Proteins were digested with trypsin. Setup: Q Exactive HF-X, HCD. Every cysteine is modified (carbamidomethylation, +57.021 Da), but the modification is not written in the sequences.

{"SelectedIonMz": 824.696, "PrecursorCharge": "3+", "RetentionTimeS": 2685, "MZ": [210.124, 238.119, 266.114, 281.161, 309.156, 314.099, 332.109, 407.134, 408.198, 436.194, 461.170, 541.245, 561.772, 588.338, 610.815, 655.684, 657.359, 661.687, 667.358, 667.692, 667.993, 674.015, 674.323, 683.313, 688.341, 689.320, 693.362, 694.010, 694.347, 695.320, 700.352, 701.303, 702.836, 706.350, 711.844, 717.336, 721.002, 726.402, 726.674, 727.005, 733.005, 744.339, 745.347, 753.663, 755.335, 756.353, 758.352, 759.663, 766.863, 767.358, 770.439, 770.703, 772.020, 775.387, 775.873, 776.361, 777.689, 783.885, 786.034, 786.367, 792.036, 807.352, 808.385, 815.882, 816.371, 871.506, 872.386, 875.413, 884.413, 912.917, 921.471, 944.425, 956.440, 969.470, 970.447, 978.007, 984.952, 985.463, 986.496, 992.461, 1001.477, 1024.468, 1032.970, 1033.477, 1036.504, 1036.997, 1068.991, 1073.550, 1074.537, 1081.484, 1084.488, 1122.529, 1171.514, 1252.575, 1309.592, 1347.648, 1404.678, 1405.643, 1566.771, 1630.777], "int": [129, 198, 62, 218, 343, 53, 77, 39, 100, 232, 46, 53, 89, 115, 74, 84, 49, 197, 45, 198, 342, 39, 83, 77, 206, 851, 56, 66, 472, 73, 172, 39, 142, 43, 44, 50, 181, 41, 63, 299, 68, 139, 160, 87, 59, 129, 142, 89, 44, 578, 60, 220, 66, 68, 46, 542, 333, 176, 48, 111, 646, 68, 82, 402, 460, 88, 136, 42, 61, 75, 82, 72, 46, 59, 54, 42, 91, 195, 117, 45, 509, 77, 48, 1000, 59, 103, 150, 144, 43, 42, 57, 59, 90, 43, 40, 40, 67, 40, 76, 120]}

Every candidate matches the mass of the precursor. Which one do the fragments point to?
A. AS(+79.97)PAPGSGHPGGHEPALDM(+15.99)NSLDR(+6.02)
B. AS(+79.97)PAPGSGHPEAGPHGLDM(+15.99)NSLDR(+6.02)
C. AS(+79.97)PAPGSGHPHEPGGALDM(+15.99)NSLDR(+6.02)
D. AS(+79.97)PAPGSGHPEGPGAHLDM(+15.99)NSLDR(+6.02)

AS(+79.97)PAPGSGHPEGPGAHLDM(+15.99)NSLDR(+6.02), labeled D.

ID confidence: 0.99
Annotation: 1033.48 y20(2+) | 792.04 parent-98(3+) | 767.36 y14(2+) | 1001.48 y20-64(2+) | 815.88 y15(2+) | 309.16 b4-98 | 436.19 internal PGSGH | 238.12 b3-98 | 985.46 y8 | 783.89 y15-64(2+) | 745.35 y22(3+) | 1068.99 y21(2+) | 758.35 y14-18(2+) | 702.84 y13(2+) | 744.34 b9-98 | 872.39 y7 | 1630.78 y15 | 1037.00 y21-64(2+) | 984.95 y19(2+) | 561.77 y9(2+) | 674.32 y12(2+) | 808.39 y7-64 | 921.47 y8-64 | 1024.47 y20-18(2+) | 1566.77 y15-64 | 912.92 y17(2+) | 695.32 b16-98(2+) | 1404.68 y13 | 884.41 y16(2+) | 1122.53 y9 | 693.36 y6-64 | 970.45 b11-98 | 956.44 y18(2+) | 1252.58 b15-98 | 875.41 y16-18(2+) | 1347.65 y12 | 407.13 b4